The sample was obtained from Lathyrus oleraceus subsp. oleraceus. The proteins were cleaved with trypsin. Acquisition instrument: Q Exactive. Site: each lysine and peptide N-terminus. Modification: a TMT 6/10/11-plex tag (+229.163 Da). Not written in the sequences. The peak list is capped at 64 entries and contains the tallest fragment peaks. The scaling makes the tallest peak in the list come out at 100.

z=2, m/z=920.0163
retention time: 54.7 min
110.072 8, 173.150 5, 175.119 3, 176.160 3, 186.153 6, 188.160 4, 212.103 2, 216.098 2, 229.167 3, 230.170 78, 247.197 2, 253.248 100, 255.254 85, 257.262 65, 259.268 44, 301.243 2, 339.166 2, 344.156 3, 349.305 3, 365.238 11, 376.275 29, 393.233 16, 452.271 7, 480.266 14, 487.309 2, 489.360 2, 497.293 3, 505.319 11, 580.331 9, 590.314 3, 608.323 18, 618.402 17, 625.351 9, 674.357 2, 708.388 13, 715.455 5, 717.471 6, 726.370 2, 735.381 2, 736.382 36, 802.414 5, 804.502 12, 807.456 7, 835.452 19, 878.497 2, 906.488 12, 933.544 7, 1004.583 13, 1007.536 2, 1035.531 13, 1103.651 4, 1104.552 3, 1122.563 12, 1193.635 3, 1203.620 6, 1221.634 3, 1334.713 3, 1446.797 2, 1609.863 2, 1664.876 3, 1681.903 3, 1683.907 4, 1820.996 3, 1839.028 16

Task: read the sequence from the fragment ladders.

From precursor m/z 920.0163 and charge 2+, the neutral mass comes to 1838.018 Da.

The y-ion series, read from the C-terminus, with a start of 19.018 (water plus a proton):
y1 376.275: +357.257 = K(+229.16)
y2 505.319: +129.044 = E
y3 618.402: +113.083 = L/I
y4 717.471: +99.069 = V
y5 804.502: +87.031 = S
y6 933.544: +129.042 = E
y7 1004.583: +71.039 = A
y8 1103.651: +99.068 = V
y ion 1446.797: +343.146 = an unread stretch
Delta (MH+ - last y): 392.23 = Y with the terminal +229.16

b series | from N-terminus | start H+ (1.007):
b1 393.233: +392.226 = Y with the terminal +229.16
b2 480.266: +87.033 = S
b3 608.323: +128.057 = Q
b4 736.382: +128.059 = Q
b5 835.452: +99.070 = V
b6 906.488: +71.036 = A
b7 1035.531: +129.043 = E
b8 1122.563: +87.032 = S
b9 1221.634: +99.071 = V
b10 1334.713: +113.079 = L/I
MH+ - H2O - last b ion: 486.30 = maybe E + K(+229.16); order not shown

The matched sequence, YSQQVAESVLEK, has a theoretical mass of 1838.019 Da. Telling L from I takes more than these masses.

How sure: 0.99
Ions assigned:
tag ion	230.17
b4	736.38
y1	376.28
b5	835.45
b3	608.32
y3	618.40
b1	393.23
p	1839.03
b2	480.27
a4	708.39
y7	1004.58
b7	1035.53
b6	906.49
b8	1122.56
y5	804.50
a1	365.24
y2	505.32
a3	580.33
a5	807.46
y6	933.54
a2	452.27
y4	717.47
b9-H2O	1203.62
y8	1103.65
b3-H2O	590.31
a9	1193.64
internal-SQQ	344.16
b9	1221.63
b8-H2O	1104.55
b10	1334.71
y11	1446.80
y2-H2O	487.31
a6	878.50
a7	1007.54